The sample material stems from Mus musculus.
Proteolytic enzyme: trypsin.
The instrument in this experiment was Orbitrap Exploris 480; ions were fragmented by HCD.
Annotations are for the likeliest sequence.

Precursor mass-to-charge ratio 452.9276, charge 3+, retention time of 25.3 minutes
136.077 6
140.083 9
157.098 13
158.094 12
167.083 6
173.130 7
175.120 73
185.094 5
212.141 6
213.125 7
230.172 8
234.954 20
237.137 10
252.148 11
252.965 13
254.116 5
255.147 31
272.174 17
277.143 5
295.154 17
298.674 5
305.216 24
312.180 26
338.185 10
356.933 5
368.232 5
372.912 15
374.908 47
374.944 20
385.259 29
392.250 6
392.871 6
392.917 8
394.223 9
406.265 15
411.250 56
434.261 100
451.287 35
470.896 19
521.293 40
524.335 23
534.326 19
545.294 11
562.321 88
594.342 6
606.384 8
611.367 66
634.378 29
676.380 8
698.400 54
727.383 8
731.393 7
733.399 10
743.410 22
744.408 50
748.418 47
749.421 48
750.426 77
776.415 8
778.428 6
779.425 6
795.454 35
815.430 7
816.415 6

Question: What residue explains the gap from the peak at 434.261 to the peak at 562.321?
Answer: With a residue mass of 128.059, glutamine (Q) matches the gap of 128.060.

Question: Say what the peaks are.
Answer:
* 175.120 = y1
* 312.180 = y2
* 411.250 = y3
* 524.335 = y4
* 611.367 = y5
* 698.400 = y6
* 795.454 = y7
* 434.261 = b1
* 562.321 = b2
* 158.094 = y1-NH3
* 295.154 = y2-NH3
* 394.223 = y3-NH3
* 594.342 = y5-NH3
* 778.428 = y7-NH3
* 545.294 = b2-NH3
* 815.430 = b5-H2O
* 816.415 = b5-NH3
* 406.265 = a1
* 534.326 = a2
* 157.098 = PS-CO internal
* 167.083 = PS-H2O internal
* 185.094 = PS internal
* 237.137 = VH internal
* 305.216 = intact tag
* 779.425 = y7-NH3 isotope

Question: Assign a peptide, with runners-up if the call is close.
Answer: [+304.2071]-EQPSSIVHR
Reliability: 0.99
Competing matches: n/a

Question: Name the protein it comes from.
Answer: EGF-containing fibulin-like extracellular matrix protein 2 (Efemp2, Q9WVJ9), residues 338 to 346.

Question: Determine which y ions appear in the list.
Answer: y1, y2, y3, y4, y5, y6 and y7.

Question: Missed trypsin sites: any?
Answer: No missed cleavages.